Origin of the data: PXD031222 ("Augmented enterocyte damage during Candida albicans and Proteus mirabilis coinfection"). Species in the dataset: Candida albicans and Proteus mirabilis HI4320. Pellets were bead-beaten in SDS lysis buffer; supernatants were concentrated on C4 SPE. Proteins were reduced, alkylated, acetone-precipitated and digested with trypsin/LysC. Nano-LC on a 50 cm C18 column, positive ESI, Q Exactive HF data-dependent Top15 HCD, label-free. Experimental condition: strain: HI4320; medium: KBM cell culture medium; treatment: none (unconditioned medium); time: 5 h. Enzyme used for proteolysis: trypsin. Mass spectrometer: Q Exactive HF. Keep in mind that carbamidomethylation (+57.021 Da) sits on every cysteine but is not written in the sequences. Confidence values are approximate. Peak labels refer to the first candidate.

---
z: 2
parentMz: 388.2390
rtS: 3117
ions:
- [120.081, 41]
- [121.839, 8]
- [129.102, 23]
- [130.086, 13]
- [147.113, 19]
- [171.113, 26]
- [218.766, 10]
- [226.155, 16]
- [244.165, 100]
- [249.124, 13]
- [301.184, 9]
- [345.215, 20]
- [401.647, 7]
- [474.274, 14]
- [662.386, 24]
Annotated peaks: 244.165: y(2), 120.081: immonium F, 171.113: b(2), 662.386: y(6), 129.102: y(1)-H2O, 345.215: y(3), 147.113: y(1), 226.155: y(2)-H2O, 474.274: y(4)-H2O, 249.124: FT internal, 130.086: y(1)-NH3
Putative peptide: IGIFTPK (confidence 99%)
Calculated monoisotopic mass: 774.4640 Da; Cleavages seen: 5 of 6; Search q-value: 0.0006; From protein: Elongation factor 4 (lepA, B4F049); Location: 237-243; Observed mass: 774.463 Da